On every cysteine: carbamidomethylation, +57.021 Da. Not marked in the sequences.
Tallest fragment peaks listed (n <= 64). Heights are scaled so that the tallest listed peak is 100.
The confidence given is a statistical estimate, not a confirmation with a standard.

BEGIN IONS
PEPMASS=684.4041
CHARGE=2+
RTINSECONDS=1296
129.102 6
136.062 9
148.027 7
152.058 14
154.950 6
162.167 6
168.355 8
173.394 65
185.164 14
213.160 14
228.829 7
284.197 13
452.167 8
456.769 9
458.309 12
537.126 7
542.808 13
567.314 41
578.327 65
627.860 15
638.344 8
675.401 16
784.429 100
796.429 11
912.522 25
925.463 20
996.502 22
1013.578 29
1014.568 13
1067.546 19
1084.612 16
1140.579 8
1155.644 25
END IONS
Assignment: LVAATKPNDIVAR
Estimated confidence: 0.99
Modifications: none
Error: +0.3 ppm
Matched intensity: 56%
Cleavages seen: 7 of 12
Protein: Cyclic di-GMP phosphodiesterase Gmr (gmr5, A0A0D8FU03)
Location: 437-449
Organism: Ferrimicrobium acidiphilum
Neutral mass: 1366.794 Da
Order taken from the database: P7-D9, I10-R13
Annotation: 185.164 a2, 213.160 b2, 284.197 b3, 456.769 y8²⁺, 458.309 y4, 542.808 y10²⁺, 578.327 y11²⁺, 627.860 y12²⁺, 675.401 precursor-H2O²⁺, 784.429 y7, 912.522 y8, 1013.578 y9, 1084.612 y10, 1155.644 y11

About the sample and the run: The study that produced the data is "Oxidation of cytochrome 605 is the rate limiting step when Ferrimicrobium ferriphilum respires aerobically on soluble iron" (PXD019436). Material from Ferrimicrobium acidiphilum DSM 19497 was analysed. Sample details: run type: fraction series; strain: DSM 19497; material: cells; fraction: basic reverse phase fraction 09. Digest: trypsin. Mass spectrometer: Orbitrap Fusion. Fragmentation method: HCD.